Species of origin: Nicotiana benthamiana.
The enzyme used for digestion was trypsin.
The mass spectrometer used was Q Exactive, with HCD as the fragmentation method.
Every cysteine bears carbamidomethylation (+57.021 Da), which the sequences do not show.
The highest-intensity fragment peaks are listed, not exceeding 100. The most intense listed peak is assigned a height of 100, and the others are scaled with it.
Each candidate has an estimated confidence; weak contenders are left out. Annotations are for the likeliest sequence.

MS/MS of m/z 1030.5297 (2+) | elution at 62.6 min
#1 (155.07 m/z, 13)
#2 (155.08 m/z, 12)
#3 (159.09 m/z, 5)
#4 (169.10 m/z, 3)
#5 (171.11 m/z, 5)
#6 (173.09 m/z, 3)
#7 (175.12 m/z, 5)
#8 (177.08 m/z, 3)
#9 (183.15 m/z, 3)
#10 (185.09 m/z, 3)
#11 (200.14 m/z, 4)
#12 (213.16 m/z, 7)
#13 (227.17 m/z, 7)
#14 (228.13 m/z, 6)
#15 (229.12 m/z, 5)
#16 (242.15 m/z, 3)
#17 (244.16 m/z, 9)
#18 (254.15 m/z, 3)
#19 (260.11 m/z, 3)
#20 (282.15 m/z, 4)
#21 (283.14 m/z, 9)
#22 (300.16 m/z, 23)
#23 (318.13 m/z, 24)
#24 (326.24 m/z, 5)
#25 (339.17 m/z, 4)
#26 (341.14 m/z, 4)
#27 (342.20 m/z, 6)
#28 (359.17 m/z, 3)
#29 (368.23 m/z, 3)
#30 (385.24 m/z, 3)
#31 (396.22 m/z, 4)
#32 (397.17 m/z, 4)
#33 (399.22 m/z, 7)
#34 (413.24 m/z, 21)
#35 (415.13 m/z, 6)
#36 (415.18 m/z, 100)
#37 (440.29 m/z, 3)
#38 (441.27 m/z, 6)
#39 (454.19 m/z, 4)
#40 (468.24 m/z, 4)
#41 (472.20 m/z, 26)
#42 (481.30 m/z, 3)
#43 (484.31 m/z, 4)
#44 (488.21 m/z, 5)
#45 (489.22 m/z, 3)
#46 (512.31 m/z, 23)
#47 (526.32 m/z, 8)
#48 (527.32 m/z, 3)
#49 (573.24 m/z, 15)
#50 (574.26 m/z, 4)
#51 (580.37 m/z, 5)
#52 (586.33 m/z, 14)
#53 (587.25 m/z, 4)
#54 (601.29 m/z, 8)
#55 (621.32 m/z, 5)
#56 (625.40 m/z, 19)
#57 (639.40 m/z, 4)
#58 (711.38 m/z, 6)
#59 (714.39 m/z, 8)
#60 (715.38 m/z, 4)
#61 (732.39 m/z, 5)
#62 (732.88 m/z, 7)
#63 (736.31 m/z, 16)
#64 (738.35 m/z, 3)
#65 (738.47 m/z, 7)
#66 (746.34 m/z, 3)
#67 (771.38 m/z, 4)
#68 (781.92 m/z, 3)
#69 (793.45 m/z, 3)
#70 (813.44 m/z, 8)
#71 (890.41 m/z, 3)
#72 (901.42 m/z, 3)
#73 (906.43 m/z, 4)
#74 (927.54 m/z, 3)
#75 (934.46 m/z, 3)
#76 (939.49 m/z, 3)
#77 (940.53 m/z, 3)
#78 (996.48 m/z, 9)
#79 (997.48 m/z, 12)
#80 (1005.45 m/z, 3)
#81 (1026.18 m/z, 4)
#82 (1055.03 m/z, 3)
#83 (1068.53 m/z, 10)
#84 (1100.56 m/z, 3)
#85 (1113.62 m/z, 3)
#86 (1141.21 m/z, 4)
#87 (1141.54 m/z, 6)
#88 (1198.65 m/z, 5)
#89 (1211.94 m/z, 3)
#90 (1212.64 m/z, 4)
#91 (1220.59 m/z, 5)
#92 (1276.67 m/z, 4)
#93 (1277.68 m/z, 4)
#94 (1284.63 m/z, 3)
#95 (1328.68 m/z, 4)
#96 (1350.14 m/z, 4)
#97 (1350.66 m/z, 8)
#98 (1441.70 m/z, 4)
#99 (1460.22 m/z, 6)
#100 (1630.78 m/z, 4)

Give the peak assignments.
415.18 -> y4, 472.20 -> y5, 318.13 -> y3, 512.31 -> b5, 300.16 -> b3, 413.24 -> b4, 625.40 -> b6, 736.31 -> y7, 573.24 -> y6, 155.08 -> internal-GP, 738.47 -> b7, 227.17 -> internal-LL, 213.16 -> internal-LV, 441.27 -> internal-DLLV, 342.20 -> internal-DLL, 326.24 -> internal-LLV, 171.11 -> internal-GL, 229.12 -> internal-DL, 397.17 -> y4-H2O, 339.17 -> internal-GPPS, 906.43 -> y9, 484.31 -> a5, 454.19 -> y5-H2O, 282.15 -> b3-H2O, 940.53 -> b9, 185.09 -> internal-PS, 385.24 -> a4

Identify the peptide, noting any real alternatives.
1) ADLLVLLSDVDGLYTGPPSD	0.99

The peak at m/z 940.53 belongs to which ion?
The peak at m/z 940.53 is assigned to b9, which represents the first 9 residues (ADLLVLLSD), charge 1+.